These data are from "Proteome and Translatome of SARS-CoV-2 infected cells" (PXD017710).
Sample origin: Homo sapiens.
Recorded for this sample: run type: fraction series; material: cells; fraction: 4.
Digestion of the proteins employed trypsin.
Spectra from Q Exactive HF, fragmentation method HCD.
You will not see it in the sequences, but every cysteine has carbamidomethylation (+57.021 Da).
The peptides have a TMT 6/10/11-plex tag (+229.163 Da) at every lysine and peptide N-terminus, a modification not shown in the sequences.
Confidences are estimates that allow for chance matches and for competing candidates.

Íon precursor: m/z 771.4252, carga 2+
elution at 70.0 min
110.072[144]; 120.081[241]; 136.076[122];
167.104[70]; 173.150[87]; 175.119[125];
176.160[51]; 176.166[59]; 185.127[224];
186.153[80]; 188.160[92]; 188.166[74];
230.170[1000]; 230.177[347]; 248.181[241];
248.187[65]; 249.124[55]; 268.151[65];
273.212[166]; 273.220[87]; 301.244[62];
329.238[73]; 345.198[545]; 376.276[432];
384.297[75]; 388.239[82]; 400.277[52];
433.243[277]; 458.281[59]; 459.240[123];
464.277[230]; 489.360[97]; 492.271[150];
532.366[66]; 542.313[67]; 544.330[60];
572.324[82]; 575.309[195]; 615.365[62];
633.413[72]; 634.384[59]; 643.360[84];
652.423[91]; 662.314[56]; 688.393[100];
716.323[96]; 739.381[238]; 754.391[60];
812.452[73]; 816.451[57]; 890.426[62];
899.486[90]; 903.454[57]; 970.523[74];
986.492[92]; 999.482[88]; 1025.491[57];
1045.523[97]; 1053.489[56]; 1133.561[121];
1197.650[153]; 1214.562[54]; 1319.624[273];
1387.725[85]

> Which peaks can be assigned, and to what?
376.276 -> y1 +K; 489.360 -> y2 +L; 652.423 -> y3 +Y; 812.452 -> y4 +C; 899.486 -> y5 +S; 970.523 -> y6 +A; 1197.650 -> y8 +NL; 345.198 -> b1 +N(+0.98); 459.240 -> b2 +N; 572.324 -> b3 +L; 643.360 -> b4 +A; 890.426 -> b6 +SC; 1053.489 -> b7 +Y; 544.330 -> a3; 615.365 -> a4; 1025.491 -> a7; 136.076 -> immonium Y; 230.170 -> intact tag

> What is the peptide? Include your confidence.
N(+0.98)NLASCYLK
Certainty: 99%